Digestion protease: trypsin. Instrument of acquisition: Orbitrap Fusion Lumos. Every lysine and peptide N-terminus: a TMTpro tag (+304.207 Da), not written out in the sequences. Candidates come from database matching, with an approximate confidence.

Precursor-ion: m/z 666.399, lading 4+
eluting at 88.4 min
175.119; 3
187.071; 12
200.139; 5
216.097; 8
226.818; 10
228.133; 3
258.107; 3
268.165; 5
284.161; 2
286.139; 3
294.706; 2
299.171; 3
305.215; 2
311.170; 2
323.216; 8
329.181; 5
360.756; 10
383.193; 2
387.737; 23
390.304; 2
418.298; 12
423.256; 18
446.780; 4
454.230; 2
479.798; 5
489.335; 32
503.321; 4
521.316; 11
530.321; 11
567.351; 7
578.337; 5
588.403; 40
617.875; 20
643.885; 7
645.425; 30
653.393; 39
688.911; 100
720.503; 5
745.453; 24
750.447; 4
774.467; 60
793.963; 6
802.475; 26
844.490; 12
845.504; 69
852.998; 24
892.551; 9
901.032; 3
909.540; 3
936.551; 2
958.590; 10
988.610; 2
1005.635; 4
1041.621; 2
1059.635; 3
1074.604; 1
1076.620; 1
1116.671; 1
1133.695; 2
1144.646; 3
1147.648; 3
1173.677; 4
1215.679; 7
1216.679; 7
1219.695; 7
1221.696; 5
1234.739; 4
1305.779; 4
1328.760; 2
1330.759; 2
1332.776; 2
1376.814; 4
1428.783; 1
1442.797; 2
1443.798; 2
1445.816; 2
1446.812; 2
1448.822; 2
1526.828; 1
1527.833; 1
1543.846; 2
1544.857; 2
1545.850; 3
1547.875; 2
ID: LAVGEALTNIAATQIGDIKR
Match probability: 99%
Also possible: n/a
Modifications: only the fixed ones
Calculated mass: 2661.5674 Da
Share of listed intensity explained: 78%
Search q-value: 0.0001
Order not shown by the fragments: G16-D17, I18-K19
Peak identities:
688.911	y10^2
845.504	b6
774.467	b5
588.403	b3
653.393	y9^2
489.335	b2
645.425	b4
802.475	y12^2
745.453	y11^2
852.998	y13^2
617.875	y8^2
418.298	b1
844.490	y13-NH3^2
187.071	int(GE)
958.590	b7
360.756	y3^2
892.551	y5
216.097	int(TN)
567.351	y7^2
793.963	y12-NH3^2
200.139	int(NI-CO)
329.181	int(LTN)
720.503	y3
1005.635	y6
1234.739	y8
1173.677	b9
446.780	y5^2
1305.779	y9
503.321	y6^2
1376.814	y10
228.133	int(NI)
909.540	y14^2
258.107	int(GEA)
175.119	y1
1059.635	b8
901.032	y14-NH3^2
286.139	int(VGE)
299.171	int(NIA)
311.170	int(LTN-H2O)
1133.695	y7
390.304	a1
936.551	y15-NH3^2
305.215	whole tag
1041.621	b8-H2O
988.610	y6-NH3
1116.671	y7-NH3